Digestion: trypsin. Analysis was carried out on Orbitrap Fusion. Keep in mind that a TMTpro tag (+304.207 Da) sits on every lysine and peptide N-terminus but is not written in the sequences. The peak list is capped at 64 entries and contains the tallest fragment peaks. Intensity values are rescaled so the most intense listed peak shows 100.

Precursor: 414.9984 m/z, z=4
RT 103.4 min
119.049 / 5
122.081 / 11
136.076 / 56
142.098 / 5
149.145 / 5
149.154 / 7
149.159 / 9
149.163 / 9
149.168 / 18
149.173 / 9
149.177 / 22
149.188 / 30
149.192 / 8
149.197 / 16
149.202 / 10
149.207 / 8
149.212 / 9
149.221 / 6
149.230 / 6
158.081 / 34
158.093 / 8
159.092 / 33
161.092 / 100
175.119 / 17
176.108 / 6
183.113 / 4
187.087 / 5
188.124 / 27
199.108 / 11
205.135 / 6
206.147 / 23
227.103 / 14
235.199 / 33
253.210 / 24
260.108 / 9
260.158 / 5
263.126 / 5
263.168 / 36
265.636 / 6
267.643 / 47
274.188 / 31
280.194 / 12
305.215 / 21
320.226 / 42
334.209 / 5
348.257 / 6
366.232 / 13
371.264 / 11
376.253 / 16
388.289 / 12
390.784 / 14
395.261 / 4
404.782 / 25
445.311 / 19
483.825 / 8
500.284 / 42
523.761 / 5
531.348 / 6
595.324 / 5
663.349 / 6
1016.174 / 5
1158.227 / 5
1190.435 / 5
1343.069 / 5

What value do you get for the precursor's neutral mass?
1655.964 Da = 4 × (m/z − 1.00728).

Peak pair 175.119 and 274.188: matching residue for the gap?
Gap: 99.069 | Match: valine (V) | Residue mass: 99.068

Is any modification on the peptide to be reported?
No modification to report.

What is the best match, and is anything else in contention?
{"AKWYPEVR": "firm, 99%"}

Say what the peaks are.
136.076 is Imm-Y | 158.093 is y1-NH3 | 159.092 is Imm-W | 175.119 is y1 | 274.188 is y2 | 305.215 is intact tag | 348.257 is a1 | 376.253 is b1 | 404.782 is b2(2+) | 500.284 is y4 | 663.349 is y5

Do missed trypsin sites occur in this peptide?
1 in total, after K2.

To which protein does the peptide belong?
Ras-related C3 botulinum toxin substrate 1 (Rac1, P63001), residues 95 to 102 (shared; other genes: 1).